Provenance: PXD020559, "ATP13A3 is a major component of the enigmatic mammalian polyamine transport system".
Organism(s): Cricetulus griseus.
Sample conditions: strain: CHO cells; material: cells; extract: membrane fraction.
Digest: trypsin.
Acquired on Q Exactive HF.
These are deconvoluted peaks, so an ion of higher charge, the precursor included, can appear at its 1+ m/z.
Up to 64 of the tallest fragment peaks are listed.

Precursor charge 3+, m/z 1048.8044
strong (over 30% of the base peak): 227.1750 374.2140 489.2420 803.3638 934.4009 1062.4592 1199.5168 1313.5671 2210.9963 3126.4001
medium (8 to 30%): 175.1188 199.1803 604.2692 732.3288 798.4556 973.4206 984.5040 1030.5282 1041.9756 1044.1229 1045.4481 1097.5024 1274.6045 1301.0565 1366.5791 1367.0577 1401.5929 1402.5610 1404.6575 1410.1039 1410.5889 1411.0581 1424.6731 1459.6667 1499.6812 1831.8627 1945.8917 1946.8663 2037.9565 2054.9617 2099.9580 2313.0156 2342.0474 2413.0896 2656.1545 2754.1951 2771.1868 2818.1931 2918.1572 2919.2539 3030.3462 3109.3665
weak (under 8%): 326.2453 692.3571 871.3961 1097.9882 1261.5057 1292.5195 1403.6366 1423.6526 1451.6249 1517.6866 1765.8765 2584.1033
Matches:
1. LLVSMC[+57.0215]QGNRDENQSVNHQMAQDDAQR [99%]
PTMs: carbamidomethylation on C6
Chemical formula: C123H202N44O47S3
Monoisotopic mass: 3143.3931 Da
Measured neutral mass: 3143.391 Da
Order not fixed by the main ion series: C6-Q7, G8-D11, S15-V16, A25-Q26
Peak assignments: 934.4009 -> y8, 374.2140 -> y3, 1199.5168 -> y10, 1313.5671 -> y11, 2210.9963 -> b19, 489.2420 -> y4, 1062.4592 -> y9, 803.3638 -> y7, 227.1750 -> b2, 199.1803 -> a2, 1045.4481 -> y9-17, 1831.8627 -> b16, 2313.0156 -> y20, 1274.6045 -> b11, 2771.1868 -> b24, 175.1188 -> y1, 1410.1039 -> y24^2, 2342.0474 -> b20, 1301.0565 -> y22^2, 2656.1545 -> b23, 1945.8917 -> b17, 1499.6812 -> y13, 732.3288 -> y6, 1041.9756 -> b18^2, 1366.5791 -> y23^2, 1097.5024 -> b19-17^2, 2754.1951 -> b24-17, 973.4206 -> y25^3, 604.2692 -> y5, 2413.0896 -> b21, 1401.5929 -> y24-17^2, 2584.1033 -> y22-17, 1292.5195 -> y22-17^2, 1403.6366 -> b12, 871.3961 -> y15^2, 1517.6866 -> b13, 326.2453 -> b3